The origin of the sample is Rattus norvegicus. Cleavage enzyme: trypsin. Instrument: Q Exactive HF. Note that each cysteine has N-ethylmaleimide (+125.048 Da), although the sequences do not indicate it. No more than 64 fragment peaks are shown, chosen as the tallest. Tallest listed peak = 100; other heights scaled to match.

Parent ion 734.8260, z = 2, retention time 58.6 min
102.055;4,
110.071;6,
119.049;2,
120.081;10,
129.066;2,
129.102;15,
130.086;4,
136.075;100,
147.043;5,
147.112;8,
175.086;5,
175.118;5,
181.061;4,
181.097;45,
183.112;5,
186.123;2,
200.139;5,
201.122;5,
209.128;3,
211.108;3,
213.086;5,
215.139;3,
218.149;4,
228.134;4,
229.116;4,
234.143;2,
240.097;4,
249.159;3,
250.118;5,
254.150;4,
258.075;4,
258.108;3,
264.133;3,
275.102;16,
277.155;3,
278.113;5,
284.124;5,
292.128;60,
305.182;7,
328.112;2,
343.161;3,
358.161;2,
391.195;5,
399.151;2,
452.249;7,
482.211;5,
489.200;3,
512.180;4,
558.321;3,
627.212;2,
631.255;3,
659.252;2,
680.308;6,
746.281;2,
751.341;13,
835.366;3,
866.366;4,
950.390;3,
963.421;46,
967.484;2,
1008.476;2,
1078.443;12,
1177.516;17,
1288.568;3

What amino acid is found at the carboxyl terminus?
Residue: lysine (K).

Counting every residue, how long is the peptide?
Residue count: 12.

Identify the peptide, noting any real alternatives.
YQVDPDACFSAK
Probability: 0.99

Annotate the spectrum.
y1+ at 147.112, y2+ at 218.149, y3+ at 305.182, y4+ at 452.249, y5+ at 680.308, y6+ at 751.341, y7+ at 866.366, y8+ at 963.421, y8++ at 482.211, y9+ at 1078.443, y10+ at 1177.516, b2+ at 292.128, b3+ at 391.195, y1-H2O+ at 129.102, y1-NH3+ at 130.086, y2-H2O+ at 200.139, y2-NH3+ at 201.122, b2-NH3+ at 275.102, b4-NH3+ at 489.200, a2+ at 264.133, internal DP at 213.086, internal QV at 228.134, internal PDA at 284.124, internal DPD at 328.112, internal QVD at 343.161, internal DPDA at 399.151, internal PDAC at 512.180, internal PDACF at 659.252, internal PDACFS at 746.281, immonium F at 120.081, immonium Y at 136.075

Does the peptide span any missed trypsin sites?
No, none.

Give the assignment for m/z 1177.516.
The identity of the m/z 1177.516 peak is y10+: the last 10 residues (VDPDACFSAK), charge 1+.